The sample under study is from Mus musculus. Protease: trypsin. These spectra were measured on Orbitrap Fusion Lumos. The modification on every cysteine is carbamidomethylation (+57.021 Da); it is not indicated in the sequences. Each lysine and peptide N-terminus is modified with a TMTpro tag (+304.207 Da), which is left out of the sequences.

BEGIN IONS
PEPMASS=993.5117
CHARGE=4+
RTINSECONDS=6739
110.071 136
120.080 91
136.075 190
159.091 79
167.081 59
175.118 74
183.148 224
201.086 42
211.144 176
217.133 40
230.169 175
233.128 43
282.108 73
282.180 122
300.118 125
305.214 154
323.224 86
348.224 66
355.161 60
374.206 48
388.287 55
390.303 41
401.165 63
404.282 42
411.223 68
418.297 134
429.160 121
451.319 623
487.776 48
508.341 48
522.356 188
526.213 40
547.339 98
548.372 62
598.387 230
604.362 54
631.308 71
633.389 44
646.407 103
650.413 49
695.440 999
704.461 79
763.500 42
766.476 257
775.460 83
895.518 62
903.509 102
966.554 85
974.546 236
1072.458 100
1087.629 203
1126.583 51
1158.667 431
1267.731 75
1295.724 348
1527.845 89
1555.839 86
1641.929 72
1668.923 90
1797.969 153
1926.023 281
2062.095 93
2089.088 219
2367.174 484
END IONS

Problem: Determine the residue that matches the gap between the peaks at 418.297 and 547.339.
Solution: It works out to 129.042, which fits glutamate (E) (residue mass 129.043).

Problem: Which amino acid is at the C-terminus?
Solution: Lysine, i.e. K.

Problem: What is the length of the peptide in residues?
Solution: The peptide has 29 residues.

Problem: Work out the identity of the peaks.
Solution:
| m/z | ion |
|---|---|
| 451.319 | y1 |
| 598.387 | y2 |
| 695.440 | y3 |
| 348.224 | y3²⁺ |
| 766.476 | y4 |
| 895.518 | y5 |
| 966.554 | y6 |
| 418.297 | b1 |
| 547.339 | b2 |
| 646.407 | b3 |
| 903.509 | b5 |
| 974.546 | b6 |
| 1087.629 | b7 |
| 1158.667 | b8 |
| 1295.724 | b9 |
| 1555.839 | b11 |
| 1668.923 | b12 |
| 1797.969 | b13 |
| 1926.023 | b14 |
| 2089.088 | b15 |
| 1126.583 | b16²⁺ |
| 2367.174 | b17 |
| 390.303 | a1 |
| 1267.731 | a9 |
| 1527.845 | a11 |
| 183.148 | int(PI-CO) |
| 201.086 | int(AE) |
| 211.144 | int(PI) |
| 282.108 | int(DPS-H2O) |
| 282.180 | int(PIA) |
| 300.118 | int(DPS) |
| 374.206 | int(PYL) |
| 411.223 | int(EPIA) |
| 429.160 | int(PSDE) |
| 526.213 | int(PSDEP) |
| 631.308 | int(PYLEQ) |
| 110.071 | immonium H |
| 120.080 | immonium F |
| 136.075 | immonium Y |
| 305.214 | whole tag |

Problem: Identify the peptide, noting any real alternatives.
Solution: IEVEQALAHPYLEQYYDPSDEPIAEAPFK, 0.99

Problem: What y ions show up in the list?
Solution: y1, y2, y3, y4, y5 and y6.

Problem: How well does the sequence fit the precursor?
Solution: The error is +0.1 ppm, given a calculated m/z of 993.5116.

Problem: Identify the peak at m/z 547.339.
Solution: The peak at m/z 547.339 is assigned to b2, which represents the first 2 residues (IE), charge 1+.

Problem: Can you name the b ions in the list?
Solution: b1, b2, b3, b5, b6, b7, b8, b9, b11, b12, b13, b14, b15, b16 and b17.